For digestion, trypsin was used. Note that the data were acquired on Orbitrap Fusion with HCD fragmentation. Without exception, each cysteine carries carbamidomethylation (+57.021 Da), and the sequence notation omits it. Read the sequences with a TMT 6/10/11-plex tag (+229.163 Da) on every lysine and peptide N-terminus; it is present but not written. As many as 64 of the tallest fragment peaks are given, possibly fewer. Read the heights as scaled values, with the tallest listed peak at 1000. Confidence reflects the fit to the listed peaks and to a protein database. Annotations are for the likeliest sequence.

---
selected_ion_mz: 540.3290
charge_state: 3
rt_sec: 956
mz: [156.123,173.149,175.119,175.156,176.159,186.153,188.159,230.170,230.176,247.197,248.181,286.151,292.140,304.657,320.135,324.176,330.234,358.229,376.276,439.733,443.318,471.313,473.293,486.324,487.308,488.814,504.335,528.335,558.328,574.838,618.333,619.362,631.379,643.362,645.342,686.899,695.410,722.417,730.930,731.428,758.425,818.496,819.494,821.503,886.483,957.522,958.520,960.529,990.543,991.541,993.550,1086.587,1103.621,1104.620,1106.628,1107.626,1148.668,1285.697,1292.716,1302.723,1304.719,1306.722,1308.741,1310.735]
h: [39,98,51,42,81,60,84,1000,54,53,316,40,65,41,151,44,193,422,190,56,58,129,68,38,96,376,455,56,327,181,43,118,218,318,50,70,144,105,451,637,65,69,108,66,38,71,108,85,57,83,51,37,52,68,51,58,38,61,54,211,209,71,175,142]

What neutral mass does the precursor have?
From (m/z − 1.00728) × 3 we get 1617.965 Da.

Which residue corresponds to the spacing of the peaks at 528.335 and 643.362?
The gap equals 115.027 and corresponds to aspartate (D), which has a residue mass of 115.027.

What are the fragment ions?
230.17 is whole tag | 330.23 is a1 | 358.23 is b1 | 376.28 is y1 | 443.32 is a2 | 471.31 is b2 | 486.32 is y2-H2O | 487.31 is y2-NH3 | 488.81 is y4²⁺ | 504.34 is y2 | 528.34 is b3 | 558.33 is b6²⁺ | 574.84 is y6²⁺ | 619.36 is y3 | 631.38 is y7²⁺ | 643.36 is b4 | 645.34 is int GDKD | 1148.67 is y6

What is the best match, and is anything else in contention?
QIGDKDQK (prob. 0.99)

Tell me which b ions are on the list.
b1, b2, b3, b4 and b6.

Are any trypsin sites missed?
The count is 1, after K5.

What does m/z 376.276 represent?
m/z 376.276 is y1: the last residue (K), charge 1+.